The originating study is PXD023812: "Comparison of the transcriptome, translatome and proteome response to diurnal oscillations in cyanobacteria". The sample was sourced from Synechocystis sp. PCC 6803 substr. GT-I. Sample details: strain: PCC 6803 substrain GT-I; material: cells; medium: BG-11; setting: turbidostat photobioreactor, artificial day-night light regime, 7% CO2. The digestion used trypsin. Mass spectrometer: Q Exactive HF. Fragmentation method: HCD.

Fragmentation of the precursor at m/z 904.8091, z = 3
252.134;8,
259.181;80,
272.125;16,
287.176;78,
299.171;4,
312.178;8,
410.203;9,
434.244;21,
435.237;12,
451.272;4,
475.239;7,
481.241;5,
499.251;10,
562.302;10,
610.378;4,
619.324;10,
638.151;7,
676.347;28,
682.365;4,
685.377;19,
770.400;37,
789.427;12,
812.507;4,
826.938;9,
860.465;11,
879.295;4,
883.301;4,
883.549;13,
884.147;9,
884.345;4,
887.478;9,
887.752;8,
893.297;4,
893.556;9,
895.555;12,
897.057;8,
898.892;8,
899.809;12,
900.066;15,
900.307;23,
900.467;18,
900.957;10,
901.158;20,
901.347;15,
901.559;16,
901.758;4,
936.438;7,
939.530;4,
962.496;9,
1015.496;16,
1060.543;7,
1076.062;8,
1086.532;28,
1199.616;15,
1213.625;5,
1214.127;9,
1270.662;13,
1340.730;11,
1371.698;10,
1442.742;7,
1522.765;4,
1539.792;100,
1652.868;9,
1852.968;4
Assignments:
1539.79  y14
259.18  a2
287.18  b2
770.40  y14(2+)
676.35  b6
1086.53  y9
434.24  b3
685.38  y5
900.47  y7
272.13  internal AAE
1015.50  y8
1199.62  y10
789.43  b7
860.47  b8
1371.70  y12
562.30  b4
499.25  y8-H2O(2+)
619.32  b5
1214.13  y23(2+) M+1
962.50  y18(2+)
826.94  y15(2+)
1652.87  y15
1076.06  y21(2+)
312.18  y2
1060.54  b10
475.24  y3
1213.63  y23(2+)
299.17  internal GGIA
1522.77  y14-NH3
1852.97  y17
Shortlist:
#1 (+26)-IFFQGGIAAEIPATALADNTPIYHR: 90%
Modified residues: an acetaldehyde adduct on the N-terminus | Mass error: -0.6 ppm | Explained intensity: 66% | From protein: Phosphoribosylformylglycinamidine synthase subunit PurL (purL, P72644) | Position in protein: 351-375 | Observed mass: 2711.405 Da